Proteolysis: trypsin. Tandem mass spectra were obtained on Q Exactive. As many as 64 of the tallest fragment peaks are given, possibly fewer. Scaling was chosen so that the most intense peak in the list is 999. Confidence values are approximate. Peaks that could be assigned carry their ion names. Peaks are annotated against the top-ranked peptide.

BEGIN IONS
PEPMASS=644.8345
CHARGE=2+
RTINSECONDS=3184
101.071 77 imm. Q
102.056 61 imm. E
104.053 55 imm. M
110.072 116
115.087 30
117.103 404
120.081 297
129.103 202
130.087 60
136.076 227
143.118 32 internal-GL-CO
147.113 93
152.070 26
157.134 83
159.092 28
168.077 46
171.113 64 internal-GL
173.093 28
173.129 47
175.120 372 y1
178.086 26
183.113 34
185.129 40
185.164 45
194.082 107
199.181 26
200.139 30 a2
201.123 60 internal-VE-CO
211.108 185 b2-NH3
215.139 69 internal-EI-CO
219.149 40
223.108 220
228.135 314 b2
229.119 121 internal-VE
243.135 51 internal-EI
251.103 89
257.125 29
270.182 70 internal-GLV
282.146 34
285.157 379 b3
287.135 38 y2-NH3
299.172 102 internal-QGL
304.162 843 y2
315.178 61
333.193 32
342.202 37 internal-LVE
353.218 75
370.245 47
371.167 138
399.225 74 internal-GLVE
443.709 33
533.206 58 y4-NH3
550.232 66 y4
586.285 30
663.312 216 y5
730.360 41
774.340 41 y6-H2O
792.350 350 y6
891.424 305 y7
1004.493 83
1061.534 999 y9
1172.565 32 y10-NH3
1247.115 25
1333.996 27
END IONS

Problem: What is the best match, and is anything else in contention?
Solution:
* VQGLVEIMDER [0.99]